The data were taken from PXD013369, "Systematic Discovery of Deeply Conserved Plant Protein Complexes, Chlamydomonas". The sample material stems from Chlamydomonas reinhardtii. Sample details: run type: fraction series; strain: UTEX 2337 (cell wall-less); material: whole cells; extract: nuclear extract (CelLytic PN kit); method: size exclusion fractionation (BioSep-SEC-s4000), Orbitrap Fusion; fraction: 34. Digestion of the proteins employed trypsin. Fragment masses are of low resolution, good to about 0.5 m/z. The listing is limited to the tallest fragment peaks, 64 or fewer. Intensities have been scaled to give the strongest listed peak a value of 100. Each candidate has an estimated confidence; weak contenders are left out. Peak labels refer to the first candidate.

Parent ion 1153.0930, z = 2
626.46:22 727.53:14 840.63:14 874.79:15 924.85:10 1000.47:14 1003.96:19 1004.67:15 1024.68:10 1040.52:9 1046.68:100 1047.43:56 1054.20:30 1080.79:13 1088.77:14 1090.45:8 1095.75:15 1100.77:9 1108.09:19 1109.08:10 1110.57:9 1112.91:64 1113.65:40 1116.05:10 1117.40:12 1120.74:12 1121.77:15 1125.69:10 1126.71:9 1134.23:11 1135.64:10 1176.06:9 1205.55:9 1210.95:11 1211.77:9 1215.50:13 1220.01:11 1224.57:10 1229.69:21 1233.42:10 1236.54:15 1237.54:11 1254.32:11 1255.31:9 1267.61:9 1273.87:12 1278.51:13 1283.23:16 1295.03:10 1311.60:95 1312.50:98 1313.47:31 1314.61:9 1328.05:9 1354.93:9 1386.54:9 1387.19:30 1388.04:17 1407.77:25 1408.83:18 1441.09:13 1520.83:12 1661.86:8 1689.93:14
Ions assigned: 626.46 (y6), 727.53 (y7), 840.63 (y8), 1090.45 (y10), 1205.55 (y11), 1407.77 (y13), 1520.83 (y14), 1100.77 (b11), 1215.50 (b12), 1661.86 (b16-H2O), 1408.83 (y13 13C)
Potential peptides: {"AATVDVDLLSDDSYLTGPALLR": 0.90}
Molecular formula: C101H165N25O36
Calculated mass: 2304.1849 Da
Error: -5.8 ppm
Taxon: Chlamydomonas reinhardtii
Measured neutral mass: 2304.171 Da